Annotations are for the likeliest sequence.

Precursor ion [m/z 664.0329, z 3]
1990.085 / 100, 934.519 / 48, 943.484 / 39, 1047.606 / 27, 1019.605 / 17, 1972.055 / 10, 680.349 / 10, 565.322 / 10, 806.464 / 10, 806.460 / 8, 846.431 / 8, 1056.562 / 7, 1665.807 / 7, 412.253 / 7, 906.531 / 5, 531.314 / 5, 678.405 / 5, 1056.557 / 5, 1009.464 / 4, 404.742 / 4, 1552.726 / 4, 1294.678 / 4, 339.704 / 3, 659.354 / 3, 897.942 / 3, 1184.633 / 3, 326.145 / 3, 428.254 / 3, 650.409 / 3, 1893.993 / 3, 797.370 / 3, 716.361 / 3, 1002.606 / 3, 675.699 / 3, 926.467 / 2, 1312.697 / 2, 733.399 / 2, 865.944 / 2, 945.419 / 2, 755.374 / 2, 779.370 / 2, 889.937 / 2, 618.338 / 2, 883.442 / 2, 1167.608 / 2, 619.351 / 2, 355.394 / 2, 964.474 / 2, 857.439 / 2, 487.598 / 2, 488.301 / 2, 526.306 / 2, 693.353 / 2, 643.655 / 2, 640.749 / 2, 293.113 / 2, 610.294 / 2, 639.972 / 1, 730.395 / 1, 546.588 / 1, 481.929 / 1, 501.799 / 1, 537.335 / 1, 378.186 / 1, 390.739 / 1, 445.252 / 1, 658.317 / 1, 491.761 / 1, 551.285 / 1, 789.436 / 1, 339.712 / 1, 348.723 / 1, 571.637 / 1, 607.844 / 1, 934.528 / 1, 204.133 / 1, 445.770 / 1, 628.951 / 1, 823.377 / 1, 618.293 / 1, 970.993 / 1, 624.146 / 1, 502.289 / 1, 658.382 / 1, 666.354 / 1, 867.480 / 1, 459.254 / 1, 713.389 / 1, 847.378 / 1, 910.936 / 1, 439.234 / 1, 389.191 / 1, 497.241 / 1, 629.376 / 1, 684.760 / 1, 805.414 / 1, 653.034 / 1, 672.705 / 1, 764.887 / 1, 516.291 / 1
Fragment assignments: {"y5": 531.314, "y6": 618.338, "y8": 846.431, "y9": 943.484, "y10": 1056.562, "y11": 1184.633, "y12": 1312.697, "y13^2": 713.389, "b4": 428.254, "b5": 565.322, "b6": 678.405, "b6^2": 339.704, "b7": 806.464, "b8": 934.519, "b9": 1047.606, "b13^2": 730.395, "b16^2": 865.944, "y9-NH3": 926.467, "y11-NH3": 1167.608, "y12-H2O": 1294.678, "b7-NH3": 789.436, "b8-NH3^2": 459.254, "b16-NH3^2": 857.439, "a6": 650.409, "a8": 906.531, "a9": 1019.605, "prec": 1990.085, "int PNN": 326.145}
Sequence: RGTIHLQQLPNNSPSSLK
Certainty: secure, 99%
PTMs: none
Chemical formula: C85H144N28O27
Monoisotopic mass: 1989.0756 Da
Share of listed intensity explained: 66%
From protein: Uncharacterized protein (CCNA_01784, A0A0H3C8T9)
Location: 54-71
Observed mass: 1989.077 Da

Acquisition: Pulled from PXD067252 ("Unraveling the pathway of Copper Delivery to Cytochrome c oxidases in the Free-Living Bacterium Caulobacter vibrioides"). Taxonomy: Caulobacter vibrioides NA1000. Sample conditions: strain: NA1000; material: whole cells. Enzyme: trypsin. The data come from timsTOF Pro.